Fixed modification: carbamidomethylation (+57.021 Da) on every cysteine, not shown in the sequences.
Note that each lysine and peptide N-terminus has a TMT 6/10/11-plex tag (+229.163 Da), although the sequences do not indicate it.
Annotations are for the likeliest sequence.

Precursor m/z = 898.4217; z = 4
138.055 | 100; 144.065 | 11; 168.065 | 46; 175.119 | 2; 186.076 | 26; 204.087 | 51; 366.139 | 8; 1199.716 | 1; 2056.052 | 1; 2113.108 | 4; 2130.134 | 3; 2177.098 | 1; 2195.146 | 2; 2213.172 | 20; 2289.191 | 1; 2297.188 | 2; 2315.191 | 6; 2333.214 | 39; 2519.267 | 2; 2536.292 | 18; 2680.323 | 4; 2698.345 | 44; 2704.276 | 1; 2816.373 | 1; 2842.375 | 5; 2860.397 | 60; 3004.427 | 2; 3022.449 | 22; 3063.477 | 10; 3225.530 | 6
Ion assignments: -
Shortlist: not identified

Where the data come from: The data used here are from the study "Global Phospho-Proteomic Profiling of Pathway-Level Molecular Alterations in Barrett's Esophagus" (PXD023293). The sample analysed here came from Homo sapiens. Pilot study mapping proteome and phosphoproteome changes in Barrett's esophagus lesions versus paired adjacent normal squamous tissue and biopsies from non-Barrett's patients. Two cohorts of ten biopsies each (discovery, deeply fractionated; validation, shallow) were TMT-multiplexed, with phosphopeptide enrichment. Sample details: material: esophageal biopsy; multiplexed: Barrett's esophagus, paired adjacent normal and non-Barrett's control biopsies. enzyme=trypsin. Acquisition instrument: Q Exactive HF-X. Where isotope peaks gave a fragment's charge, it was converted to its singly charged m/z.